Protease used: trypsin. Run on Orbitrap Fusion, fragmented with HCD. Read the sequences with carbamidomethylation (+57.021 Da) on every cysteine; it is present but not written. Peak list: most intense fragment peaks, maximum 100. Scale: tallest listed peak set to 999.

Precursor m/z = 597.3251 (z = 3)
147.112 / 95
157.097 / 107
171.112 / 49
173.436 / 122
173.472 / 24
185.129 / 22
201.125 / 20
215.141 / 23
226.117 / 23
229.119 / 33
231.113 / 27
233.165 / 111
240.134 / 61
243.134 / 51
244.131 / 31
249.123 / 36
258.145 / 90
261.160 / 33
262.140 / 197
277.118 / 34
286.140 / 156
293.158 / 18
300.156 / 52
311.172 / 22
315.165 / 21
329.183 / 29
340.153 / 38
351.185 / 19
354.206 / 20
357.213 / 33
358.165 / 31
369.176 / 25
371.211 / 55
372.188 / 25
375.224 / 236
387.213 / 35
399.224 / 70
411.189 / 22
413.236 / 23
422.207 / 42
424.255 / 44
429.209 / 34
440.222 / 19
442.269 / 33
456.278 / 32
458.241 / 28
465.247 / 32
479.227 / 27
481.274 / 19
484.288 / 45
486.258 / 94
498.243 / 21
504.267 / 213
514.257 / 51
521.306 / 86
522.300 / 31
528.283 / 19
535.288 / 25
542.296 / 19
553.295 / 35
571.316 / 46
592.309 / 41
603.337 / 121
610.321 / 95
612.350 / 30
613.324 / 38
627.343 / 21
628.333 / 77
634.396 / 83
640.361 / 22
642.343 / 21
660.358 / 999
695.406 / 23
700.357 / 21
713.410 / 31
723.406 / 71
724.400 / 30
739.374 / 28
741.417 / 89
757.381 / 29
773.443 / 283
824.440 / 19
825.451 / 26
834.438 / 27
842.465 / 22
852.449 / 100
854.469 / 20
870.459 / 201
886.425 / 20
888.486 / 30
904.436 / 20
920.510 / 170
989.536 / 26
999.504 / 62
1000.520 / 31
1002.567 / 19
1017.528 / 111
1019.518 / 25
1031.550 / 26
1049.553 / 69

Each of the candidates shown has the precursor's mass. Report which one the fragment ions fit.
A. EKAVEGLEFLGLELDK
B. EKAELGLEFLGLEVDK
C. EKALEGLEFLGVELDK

C
Matching b and y ions: 6 for A, 16 for B and 18 for C.

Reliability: 99%
Assigned peaks:
  147.112 y1
  262.140 y2
  375.224 y3
  504.267 y4
  603.337 y5
  660.358 y6
  773.443 y7
  920.510 y8
  1049.553 y9
  258.145 b2
  329.183 b3
  442.269 b4
  571.316 b5
  628.333 b6
  741.417 b7
  371.211 b7²⁺
  870.459 b8
  1017.528 b9
  244.131 y2-H2O
  357.213 y3-H2O
  486.258 y4-H2O
  642.343 y6-H2O
  1031.550 y9-H2O
  240.134 b2-H2O
  311.172 b3-H2O
  424.255 b4-H2O
  553.295 b5-H2O
  723.406 b7-H2O
  852.449 b8-H2O
  842.465 a8
  989.536 a9
  157.097 int GV
  171.112 int GL
  185.129 int AL
  201.125 int VE-CO
  215.141 int LE-CO
  229.119 int VE
  233.165 int FL-CO
  243.134 int LE
  249.123 int EF-CO
  261.160 int FL
  277.118 int EF
  286.140 int GVE
  300.156 int LEG
  340.153 int ELD-H2O
  358.165 int ELD
  399.224 int LGVE